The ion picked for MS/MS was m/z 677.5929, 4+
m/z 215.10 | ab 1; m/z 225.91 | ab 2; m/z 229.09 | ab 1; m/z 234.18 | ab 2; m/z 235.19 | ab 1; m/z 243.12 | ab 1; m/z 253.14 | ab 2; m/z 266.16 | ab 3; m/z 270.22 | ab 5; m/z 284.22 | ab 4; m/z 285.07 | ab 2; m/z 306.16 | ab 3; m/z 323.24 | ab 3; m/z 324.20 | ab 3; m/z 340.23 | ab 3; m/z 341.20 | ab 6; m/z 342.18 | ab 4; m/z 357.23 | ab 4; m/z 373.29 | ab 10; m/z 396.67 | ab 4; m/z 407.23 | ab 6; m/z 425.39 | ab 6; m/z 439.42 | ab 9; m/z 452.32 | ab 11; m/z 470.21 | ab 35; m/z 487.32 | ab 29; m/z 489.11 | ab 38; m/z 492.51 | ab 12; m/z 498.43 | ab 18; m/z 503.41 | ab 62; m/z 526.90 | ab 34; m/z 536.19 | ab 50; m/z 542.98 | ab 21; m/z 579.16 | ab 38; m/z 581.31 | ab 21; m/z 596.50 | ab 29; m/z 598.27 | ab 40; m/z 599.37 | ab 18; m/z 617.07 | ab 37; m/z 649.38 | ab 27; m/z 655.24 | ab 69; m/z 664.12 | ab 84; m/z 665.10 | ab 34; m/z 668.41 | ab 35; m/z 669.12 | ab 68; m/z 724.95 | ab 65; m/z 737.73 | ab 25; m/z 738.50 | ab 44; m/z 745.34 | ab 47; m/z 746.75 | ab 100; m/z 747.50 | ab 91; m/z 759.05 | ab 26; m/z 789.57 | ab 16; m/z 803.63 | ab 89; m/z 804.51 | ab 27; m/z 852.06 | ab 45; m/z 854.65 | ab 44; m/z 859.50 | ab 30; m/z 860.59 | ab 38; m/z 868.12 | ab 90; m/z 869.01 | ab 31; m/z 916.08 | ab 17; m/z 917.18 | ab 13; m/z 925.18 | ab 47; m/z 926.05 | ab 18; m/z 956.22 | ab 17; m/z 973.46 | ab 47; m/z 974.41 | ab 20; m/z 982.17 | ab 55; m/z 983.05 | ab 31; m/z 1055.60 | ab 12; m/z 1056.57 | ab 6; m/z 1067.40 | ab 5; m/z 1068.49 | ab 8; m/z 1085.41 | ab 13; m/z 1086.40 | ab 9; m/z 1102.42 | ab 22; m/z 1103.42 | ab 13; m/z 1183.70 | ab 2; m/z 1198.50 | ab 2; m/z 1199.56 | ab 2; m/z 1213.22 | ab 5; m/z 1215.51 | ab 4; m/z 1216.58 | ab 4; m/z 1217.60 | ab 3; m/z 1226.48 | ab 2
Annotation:
b11^2 or b17^3	746.75
b13^2	868.12
b12^2	803.63
b15^3	655.24
y17^3	724.95
b7^2	503.41
b15^2	982.17
b4 or b12^3	536.19
b14^2	925.18
y6	745.34
y8	973.46
y14^2	852.06
b20^3	854.65
y5	598.27
b13^3	579.16
b14^3	617.07
y4	470.21
b8^2	596.50
y8^2	487.32
y13^2	759.05
y9	1102.42
y5-17	581.31
y8 isotope	974.41
y5 isotope	599.37
b11^3	498.43
y15^2 or b14-18^2	916.08
y9-17	1085.41
y9 isotope	1103.42
b16^2	1055.60
y6^2	373.29
y9-17 isotope	1086.40
b6^2	439.42
y3	341.20
b3	407.23
b2	270.22
y10	1215.51
y10 isotope	1216.58
y2	284.22
y3-17	324.20
y3-18	323.24
y2-18	266.16
y10-17	1198.50
y10-17 isotope	1199.56
Shortlist: {"LRHEFH(+57.02)KWSTIIENNFQEGHK": 0.65, "LRHEFHK(+57.02)WSTIIENNFQEGHK": 0.10, "LRH(+57.02)EFHKWSTIIENNFQEGHK": 0.05}

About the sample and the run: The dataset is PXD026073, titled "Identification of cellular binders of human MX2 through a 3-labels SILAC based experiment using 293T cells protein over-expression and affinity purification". Derived from Homo sapiens. SILAC-labelled 293T cells transfected with tagged constructs; streptavidin affinity purification; pooled samples on SDS-PAGE, in-gel trypsin digestion; nanoLC C18 reversed phase, Orbitrap Velos Pro, data-dependent Top20 CID. Digestion protease: trypsin. MS used: LTQ Orbitrap Velos. Expect fragment mass errors of up to 0.5 m/z.